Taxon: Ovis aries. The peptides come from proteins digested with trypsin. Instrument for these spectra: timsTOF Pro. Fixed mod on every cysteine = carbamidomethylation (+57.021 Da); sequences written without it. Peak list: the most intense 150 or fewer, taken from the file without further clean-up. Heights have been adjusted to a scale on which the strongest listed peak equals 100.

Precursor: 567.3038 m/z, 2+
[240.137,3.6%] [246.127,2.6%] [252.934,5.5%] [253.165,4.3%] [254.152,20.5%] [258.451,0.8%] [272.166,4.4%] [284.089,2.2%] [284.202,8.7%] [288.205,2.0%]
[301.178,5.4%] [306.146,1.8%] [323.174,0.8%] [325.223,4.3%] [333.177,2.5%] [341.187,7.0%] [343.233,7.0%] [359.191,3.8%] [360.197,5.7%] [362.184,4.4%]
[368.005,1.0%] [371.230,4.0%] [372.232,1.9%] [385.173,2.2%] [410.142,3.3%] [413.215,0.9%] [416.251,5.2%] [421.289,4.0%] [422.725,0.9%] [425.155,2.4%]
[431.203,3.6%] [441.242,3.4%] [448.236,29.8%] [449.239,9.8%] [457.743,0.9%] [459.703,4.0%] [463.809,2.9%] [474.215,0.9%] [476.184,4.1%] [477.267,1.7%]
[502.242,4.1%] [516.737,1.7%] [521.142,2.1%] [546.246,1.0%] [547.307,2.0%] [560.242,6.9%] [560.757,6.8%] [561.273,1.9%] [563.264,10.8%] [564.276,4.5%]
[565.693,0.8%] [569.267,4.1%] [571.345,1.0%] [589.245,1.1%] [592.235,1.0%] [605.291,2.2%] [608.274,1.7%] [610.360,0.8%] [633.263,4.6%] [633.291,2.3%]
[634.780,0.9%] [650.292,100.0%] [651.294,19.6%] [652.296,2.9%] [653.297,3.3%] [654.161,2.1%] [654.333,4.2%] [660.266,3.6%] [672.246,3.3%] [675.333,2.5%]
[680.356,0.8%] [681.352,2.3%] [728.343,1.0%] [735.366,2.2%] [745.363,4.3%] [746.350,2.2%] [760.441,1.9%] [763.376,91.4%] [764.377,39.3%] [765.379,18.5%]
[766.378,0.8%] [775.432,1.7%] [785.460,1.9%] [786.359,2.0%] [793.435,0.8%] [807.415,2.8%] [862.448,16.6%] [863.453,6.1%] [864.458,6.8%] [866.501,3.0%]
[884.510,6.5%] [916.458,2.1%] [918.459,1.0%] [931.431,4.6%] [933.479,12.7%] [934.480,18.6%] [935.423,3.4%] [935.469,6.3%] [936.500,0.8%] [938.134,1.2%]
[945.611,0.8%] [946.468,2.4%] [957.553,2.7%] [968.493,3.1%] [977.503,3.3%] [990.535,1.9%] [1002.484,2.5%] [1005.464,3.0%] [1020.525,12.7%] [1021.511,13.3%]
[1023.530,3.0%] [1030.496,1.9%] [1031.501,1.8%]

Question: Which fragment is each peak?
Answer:
y2	288.205
y3	448.236
y4	563.264
y5	650.292
y6	763.376
y7	862.448
y8	933.479
y9	1020.525
b3	272.166
b4	371.230
b6	571.345
y3-NH3	431.203
y4-NH3	546.246
y5-NH3	633.263
y6-H2O	745.363
y6-NH3	746.350
y7-H2O²⁺	422.725
y8-NH3	916.458
y9-H2O	1002.484
y9-NH3²⁺	502.242
b3-H2O	254.152
a4	343.233
int LSDC	476.184
b4 13C	372.232
y3 13C	449.239
y5 13C	651.294
y5 13C2	652.296
y6 13C	764.377
y6 13C2	765.379
y6 13C3	766.378
y7 13C	863.453
y7 13C2	864.458

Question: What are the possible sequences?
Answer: LSAVLSDCIR
Chance of being right: 99%

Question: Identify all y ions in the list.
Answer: y2, y3, y4, y5, y6, y7, y8 and y9.

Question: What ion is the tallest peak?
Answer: Peak at m/z 650.292, assigned y5: the last 5 residues (SDCIR), charge 1+.

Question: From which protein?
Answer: Niban 1/2/3 domain-containing protein (JEQ12_003950, A0A836CXC7), residues 329 to 338 (not unique: other genes encoding it, 1).

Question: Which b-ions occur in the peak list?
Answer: b3, b4 and b6.